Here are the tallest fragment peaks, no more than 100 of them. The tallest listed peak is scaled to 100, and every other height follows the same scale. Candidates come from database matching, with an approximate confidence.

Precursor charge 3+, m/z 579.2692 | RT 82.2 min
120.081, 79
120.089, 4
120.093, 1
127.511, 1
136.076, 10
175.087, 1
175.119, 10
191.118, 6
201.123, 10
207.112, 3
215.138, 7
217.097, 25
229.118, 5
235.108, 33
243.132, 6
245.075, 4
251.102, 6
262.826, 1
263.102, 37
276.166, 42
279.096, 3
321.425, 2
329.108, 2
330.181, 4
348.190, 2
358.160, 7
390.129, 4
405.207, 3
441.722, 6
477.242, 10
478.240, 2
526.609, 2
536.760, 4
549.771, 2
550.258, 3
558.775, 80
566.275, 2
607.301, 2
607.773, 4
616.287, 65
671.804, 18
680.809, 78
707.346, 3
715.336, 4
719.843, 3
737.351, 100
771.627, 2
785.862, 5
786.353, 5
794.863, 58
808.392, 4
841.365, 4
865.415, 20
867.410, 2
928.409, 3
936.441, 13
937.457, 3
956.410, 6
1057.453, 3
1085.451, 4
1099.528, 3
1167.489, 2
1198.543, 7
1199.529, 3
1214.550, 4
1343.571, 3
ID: FDLEDYAGTYRETR
Posterior probability: 99%
Molecular formula: C76H110N20O27; Precursor neutral mass: 1734.786 Da; Order not fixed by the main ion series: G8-R11
Fragment ions:
m/z 175.119: y1 +R
m/z 276.166: y2 +T
m/z 405.207: y3 +E
m/z 441.722: y7^2
m/z 477.242: y8^2 +A
m/z 558.775: y9^2 +Y
m/z 616.287: y10^2 +D
m/z 680.809: y11^2 +E
m/z 737.351: y12^2 +L
m/z 794.863: y13^2 +D
m/z 263.102: b2 +FD
m/z 707.346: y5-NH3
m/z 808.392: y6-NH3
m/z 865.415: y7-NH3
m/z 549.771: y9-H2O^2
m/z 550.258: y9-NH3^2
m/z 1214.550: y10-NH3
m/z 607.773: y10-NH3^2
m/z 671.804: y11-H2O^2
m/z 785.862: y13-H2O^2
m/z 786.353: y13-NH3^2
m/z 235.108: a2
m/z 348.190: a3
m/z 201.123: internal DL-CO
m/z 215.138: internal LE-CO
m/z 229.118: internal DL
m/z 243.132: internal LE
m/z 245.075: internal ED
m/z 251.102: internal DY-CO
m/z 279.096: internal DY
m/z 358.160: internal DLE
m/z 478.240: internal GTYR
m/z 120.081: F immonium
m/z 136.076: Y immonium

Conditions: Conditions of this sample: organism: bacterioplankton community (unclassified bacteria); material: seawater, 0.2-3 µm filter fraction (free-living bacteria); setting: coastal North Sea, 1 m depth, spring phytoplankton bloom; time: sampling day 7; time of day: 9 pm (late); fraction: gel slice 20. Digestion enzyme: trypsin. The peptide ions were fragmented by HCD; the mass spectrometer was Q Exactive.